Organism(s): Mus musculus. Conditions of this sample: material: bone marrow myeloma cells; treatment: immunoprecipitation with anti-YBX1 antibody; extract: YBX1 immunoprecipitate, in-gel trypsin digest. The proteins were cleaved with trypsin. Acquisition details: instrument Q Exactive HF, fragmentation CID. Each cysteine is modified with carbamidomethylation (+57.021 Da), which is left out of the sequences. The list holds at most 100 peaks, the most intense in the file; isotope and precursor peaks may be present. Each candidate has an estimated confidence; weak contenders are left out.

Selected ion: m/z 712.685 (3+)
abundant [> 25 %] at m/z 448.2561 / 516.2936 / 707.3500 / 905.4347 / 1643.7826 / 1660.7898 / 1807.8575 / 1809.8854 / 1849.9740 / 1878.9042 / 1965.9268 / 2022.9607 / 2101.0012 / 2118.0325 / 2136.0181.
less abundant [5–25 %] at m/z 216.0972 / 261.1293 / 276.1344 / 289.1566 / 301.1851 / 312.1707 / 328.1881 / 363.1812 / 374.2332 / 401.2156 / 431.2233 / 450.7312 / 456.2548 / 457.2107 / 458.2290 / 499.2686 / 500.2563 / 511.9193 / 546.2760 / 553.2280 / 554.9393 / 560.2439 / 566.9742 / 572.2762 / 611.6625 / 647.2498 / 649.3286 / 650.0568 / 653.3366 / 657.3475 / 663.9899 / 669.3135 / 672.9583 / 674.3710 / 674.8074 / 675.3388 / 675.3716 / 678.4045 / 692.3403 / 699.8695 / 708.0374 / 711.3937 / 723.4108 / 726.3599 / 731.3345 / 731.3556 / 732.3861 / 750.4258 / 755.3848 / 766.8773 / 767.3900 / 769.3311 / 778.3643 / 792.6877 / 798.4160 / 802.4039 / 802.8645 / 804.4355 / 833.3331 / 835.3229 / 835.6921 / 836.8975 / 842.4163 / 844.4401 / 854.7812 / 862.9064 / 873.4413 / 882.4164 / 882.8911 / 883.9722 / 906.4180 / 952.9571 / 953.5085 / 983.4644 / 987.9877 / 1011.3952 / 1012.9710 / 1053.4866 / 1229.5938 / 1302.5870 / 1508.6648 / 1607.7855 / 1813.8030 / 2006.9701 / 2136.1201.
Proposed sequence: LGSAFQAISHAFQM(ox)DPPFR (99%)
Calculated monoisotopic mass: 2135.0258 Da | Intensity explained: 39% | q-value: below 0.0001 | From protein: Sorting nexin-33 (Snx33, Q4VAA7) | Position in protein: 417-435 | Observed mass: 2135.033 Da
Marked peaks:
mz,ion
516.2936,y4
2022.9607,y18
1660.7898,y14
1807.8575,y15
1878.9042,y16
1643.7826,y14-NH3
1965.9268,y17
766.8773,y13^2
983.4644,y17^2
906.4180,y7
674.8074,y11^2
778.3643,y6
731.3556,y12^2
457.2107,internal DPPF
657.3475,b7-H2O
499.2686,y4-NH3
842.4163,y7-CH4SO
675.3388,b7
216.0972,internal GSA
1053.4866,y8